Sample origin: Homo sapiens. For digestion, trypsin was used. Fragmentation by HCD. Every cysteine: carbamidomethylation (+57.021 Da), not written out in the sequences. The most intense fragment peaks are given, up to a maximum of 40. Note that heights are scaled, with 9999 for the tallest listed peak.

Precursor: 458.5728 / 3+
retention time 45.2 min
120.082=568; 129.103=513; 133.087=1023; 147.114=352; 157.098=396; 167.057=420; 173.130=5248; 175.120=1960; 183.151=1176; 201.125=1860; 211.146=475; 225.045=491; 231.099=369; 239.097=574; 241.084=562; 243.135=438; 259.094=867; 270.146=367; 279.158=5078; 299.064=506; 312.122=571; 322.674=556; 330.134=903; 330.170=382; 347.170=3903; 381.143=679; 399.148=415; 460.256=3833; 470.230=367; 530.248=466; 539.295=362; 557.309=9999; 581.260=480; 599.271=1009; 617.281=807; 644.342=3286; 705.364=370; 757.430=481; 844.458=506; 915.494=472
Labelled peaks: 175.12 = y1, 347.17 = y3, 460.26 = y4, 557.31 = y5, 279.16 = y5 2+, 644.34 = y6, 322.67 = y6 2+, 757.43 = y7, 844.46 = y8, 915.49 = y9, 201.13 = b2, 330.17 = b3, 530.25 = b5, 617.28 = b6, 539.30 = y5-H2O, 599.27 = b6-H2O, 173.13 = a2, 183.15 = internal PL-CO, 211.15 = internal PL, 231.10 = internal EQ[+0.9840]-CO, 241.08 = internal EQ[+0.9840]-H2O, 243.14 = internal LE, 259.09 = internal EQ[+0.9840], 312.12 = internal EQ[+0.9840]A-H2O, 330.13 = internal EQ[+0.9840]A
Rank 1: SLEQ[+0.9840]ASLSPLGDR, 99%
Modifications: deamidation on Q4; Formula: C57H96N16O23; Precursor mass error: +9.6 ppm; Intensity explained: 86%; Observed mass: 1372.697 Da; Order taken from the database: S1-L2, G11-D12